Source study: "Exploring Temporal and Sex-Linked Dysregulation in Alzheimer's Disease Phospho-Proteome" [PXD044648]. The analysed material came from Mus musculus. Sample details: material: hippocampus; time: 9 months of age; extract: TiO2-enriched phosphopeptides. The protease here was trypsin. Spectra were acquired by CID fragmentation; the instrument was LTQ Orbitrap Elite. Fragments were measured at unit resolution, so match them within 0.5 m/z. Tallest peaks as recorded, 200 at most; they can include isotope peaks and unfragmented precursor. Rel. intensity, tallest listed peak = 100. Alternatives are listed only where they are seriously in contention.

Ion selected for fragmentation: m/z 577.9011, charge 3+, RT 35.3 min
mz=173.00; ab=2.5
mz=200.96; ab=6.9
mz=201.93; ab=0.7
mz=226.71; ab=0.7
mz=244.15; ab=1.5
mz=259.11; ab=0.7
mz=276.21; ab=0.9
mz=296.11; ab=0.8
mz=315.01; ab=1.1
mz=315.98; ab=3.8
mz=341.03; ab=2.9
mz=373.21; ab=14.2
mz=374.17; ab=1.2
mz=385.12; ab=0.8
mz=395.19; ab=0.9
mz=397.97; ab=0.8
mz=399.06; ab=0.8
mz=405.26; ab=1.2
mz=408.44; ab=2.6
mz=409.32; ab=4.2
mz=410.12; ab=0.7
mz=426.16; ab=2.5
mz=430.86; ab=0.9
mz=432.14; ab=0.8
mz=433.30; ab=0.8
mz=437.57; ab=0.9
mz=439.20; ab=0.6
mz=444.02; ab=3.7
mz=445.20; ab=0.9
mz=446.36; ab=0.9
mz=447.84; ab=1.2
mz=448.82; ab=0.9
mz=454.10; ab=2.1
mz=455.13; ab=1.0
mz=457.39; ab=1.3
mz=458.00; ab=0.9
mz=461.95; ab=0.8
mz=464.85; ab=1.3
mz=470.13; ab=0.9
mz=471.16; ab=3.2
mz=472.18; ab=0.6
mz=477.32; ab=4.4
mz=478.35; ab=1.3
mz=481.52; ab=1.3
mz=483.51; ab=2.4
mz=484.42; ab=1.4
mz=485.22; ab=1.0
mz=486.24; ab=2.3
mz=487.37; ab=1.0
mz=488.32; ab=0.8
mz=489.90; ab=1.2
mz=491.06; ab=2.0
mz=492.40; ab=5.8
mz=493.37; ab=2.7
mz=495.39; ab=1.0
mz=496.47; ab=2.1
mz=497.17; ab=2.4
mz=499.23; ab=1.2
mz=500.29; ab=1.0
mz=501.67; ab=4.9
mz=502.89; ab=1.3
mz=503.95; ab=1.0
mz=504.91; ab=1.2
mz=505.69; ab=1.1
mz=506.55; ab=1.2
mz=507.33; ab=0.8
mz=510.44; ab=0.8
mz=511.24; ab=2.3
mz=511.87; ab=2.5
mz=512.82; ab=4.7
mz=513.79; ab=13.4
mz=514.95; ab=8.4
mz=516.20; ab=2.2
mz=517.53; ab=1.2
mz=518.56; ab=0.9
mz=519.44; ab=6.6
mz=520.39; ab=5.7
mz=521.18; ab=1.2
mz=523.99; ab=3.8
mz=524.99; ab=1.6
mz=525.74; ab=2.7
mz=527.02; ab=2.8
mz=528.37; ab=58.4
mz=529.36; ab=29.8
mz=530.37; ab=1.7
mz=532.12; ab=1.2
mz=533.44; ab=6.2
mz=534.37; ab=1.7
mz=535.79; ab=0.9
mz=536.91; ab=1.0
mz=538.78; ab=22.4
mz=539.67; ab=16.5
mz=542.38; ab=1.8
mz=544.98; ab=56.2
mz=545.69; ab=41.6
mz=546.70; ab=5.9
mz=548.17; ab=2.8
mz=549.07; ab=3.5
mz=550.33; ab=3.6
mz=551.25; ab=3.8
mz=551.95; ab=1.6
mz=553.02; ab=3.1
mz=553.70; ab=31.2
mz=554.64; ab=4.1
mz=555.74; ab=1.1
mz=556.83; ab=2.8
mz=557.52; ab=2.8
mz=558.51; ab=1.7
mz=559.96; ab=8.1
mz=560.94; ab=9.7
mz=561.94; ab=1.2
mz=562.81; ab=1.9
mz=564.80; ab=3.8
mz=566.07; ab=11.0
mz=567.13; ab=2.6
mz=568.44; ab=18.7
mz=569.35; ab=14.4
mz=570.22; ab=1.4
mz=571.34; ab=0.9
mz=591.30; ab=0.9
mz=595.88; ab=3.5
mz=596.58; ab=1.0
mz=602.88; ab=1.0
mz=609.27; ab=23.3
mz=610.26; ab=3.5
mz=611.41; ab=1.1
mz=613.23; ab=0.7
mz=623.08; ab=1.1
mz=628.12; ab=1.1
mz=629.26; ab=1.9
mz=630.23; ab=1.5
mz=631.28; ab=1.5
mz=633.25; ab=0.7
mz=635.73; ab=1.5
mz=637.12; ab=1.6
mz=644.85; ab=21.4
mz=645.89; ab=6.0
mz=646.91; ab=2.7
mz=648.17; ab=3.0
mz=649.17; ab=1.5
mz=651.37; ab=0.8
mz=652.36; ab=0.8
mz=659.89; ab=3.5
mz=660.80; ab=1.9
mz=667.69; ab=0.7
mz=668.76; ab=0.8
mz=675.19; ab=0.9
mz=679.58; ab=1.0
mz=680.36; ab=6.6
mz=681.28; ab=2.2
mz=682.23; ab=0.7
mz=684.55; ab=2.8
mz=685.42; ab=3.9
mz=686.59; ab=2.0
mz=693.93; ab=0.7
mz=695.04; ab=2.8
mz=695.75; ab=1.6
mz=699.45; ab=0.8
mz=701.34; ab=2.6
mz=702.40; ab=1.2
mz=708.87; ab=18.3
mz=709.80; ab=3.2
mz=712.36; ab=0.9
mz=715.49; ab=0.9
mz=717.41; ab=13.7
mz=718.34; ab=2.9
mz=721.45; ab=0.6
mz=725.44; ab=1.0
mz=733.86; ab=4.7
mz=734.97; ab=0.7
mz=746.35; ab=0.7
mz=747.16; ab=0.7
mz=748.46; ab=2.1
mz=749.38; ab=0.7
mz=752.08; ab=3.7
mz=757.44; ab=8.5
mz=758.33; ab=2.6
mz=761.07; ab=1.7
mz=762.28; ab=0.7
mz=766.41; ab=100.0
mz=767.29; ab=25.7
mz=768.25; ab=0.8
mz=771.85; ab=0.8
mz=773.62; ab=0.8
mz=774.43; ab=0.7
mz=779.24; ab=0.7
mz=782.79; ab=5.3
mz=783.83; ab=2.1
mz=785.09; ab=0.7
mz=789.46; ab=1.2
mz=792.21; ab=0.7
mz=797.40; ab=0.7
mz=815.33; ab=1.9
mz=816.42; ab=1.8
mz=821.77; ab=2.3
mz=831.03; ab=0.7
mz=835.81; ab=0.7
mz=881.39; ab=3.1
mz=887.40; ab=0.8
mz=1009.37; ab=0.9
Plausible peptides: {"AEDGAAPS[+79.9663]PSSET[+79.9663]PKK": "80%", "AEDGAAPS[+79.9663]PSS[+79.9663]ETPKK": "10%", "AEDGAAPS[+79.9663]PS[+79.9663]SETPKK": "10%"}
Measured neutral mass: 1730.681 Da
Peak annotations for the first candidate: 200.96 [b(2)] | 315.98 [b(3)] | 373.21 [b(4)] | 374.17 [b(4) isotope] | 426.16 [b(5)-18] | 444.02 [b(5)] | 445.20 [b(5) isotope] | 544.98 [precursor-98(3+)] | 560.94 [y(9)(2+)] | 609.27 [y(10)(2+)] | 644.85 [y(11)(2+)] | 708.87 [y(13)(2+)] | 717.41 [y(14)-98(2+)] | 757.44 [y(14)-18(2+)] | 766.41 [y(14)(2+)]